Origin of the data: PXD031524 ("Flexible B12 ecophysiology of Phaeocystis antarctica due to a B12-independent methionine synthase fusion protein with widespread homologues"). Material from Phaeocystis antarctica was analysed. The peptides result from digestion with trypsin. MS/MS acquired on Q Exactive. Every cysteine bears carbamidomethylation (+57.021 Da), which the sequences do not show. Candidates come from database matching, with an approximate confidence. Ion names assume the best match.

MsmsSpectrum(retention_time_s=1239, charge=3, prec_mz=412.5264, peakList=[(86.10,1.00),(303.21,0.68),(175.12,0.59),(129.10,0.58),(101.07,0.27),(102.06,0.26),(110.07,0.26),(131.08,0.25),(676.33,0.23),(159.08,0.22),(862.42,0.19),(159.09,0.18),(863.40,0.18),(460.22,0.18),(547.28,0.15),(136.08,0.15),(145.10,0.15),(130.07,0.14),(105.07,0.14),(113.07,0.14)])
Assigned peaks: 175.12: y_1, 303.21: y_2, 547.28: y_4, 676.33: y_5, 159.08: b_2, 131.08: a_2, 101.07: imm(Q), 102.06: imm(E), 159.09: imm(W)
Leading candidate: TGSQWEEDKR
Estimated confidence: 0.99
Other possibilities: none in contention
Calculated mass: 1234.5578 Da; Error: -0.4 ppm; Intensity explained: 48%; Cleavages seen: 5 of 9; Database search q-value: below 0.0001; From protein: Calponin-homology (CH) domain-containing protein (PANT1444_LOCUS3009, A0A7S0HBS6); Taxon: Phaeocystis antarctica